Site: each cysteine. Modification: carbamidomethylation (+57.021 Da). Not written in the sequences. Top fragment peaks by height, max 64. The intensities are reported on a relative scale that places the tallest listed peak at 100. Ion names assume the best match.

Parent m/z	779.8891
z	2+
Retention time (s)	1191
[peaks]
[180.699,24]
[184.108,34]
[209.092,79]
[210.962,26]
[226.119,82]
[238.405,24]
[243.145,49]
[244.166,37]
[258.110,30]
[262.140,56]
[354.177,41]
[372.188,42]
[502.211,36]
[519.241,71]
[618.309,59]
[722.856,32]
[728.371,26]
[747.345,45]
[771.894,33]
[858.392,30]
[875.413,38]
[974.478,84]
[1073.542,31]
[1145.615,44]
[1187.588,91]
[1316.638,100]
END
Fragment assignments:
mz,ion
262.14,y2 +DK
519.24,y4 +QE
618.31,y5 +V
747.35,y6 +E
875.41,y7 +Q
974.48,y8 +V
1073.54,y9 +V
1187.59,y10 +N
1316.64,y11 +E
243.15,b2 +NK
372.19,b3 +E
502.21,y4-NH3
858.39,y7-NH3
226.12,b2-NH3
354.18,b3-H2O
258.11,internal-QE
Possible peptides:
* NKENVVQEVQEDK	confident, 99%
PTMs: none
Formula: C64H107N19O26
Mass error: +0.1 ppm
Matched intensity: 71%
Bonds covered: 9 of 12
Order taken from the database: N1-K2, Q10-E11, D12-K13

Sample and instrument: Sample conditions: organism: Plasmodium falciparum. The protein sample was treated with trypsin for digestion. Fragmentation mode: HCD.